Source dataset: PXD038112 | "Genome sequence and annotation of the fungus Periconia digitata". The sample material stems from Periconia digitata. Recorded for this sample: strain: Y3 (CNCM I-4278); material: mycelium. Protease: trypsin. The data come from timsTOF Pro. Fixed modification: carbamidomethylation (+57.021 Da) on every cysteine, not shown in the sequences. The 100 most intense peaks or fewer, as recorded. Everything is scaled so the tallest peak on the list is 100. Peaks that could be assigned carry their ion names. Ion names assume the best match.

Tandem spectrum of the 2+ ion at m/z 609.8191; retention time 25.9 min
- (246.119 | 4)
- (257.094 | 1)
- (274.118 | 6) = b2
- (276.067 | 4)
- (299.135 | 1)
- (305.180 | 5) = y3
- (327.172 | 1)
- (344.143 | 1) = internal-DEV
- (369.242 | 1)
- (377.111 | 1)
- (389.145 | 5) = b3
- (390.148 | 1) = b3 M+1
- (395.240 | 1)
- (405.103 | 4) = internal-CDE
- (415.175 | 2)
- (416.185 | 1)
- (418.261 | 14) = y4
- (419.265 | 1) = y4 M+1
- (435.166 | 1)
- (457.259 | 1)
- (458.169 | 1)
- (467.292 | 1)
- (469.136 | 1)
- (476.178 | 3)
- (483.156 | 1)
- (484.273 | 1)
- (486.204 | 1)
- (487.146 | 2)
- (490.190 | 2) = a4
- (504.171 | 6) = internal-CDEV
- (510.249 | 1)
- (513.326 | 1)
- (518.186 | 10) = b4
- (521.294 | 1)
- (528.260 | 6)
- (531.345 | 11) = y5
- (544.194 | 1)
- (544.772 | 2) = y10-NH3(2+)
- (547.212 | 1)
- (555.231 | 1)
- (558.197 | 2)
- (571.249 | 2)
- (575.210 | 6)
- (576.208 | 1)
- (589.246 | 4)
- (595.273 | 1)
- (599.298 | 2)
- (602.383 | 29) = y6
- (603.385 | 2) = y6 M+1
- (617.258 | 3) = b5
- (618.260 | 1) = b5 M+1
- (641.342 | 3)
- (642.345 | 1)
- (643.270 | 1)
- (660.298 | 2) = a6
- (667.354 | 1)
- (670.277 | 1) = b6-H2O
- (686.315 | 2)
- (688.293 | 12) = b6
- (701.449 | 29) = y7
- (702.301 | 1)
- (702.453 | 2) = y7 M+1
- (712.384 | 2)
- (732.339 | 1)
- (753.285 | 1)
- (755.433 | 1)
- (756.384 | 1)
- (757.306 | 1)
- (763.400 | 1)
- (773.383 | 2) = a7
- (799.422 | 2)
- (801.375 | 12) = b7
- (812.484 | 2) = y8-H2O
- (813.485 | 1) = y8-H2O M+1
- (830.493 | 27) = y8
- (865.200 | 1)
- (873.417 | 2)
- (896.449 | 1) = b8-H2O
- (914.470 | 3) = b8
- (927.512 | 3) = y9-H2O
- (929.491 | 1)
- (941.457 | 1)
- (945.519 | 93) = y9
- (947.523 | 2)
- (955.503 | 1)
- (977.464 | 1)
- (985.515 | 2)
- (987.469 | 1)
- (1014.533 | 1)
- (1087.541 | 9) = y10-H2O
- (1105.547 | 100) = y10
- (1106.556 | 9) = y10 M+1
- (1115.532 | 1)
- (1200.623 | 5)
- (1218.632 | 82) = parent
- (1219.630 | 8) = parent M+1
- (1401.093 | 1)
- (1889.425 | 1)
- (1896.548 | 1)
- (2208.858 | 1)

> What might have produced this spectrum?
ICDEVAIIASK (0.99)

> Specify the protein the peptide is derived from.
40S ribosomal protein S17 (PDIGIT_LOCUS10593, A0A9W4UMB0), residues 34 to 44.

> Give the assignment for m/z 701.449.
Peak at m/z 701.449, assigned y7: the last 7 residues (VAIIASK), charge 1+.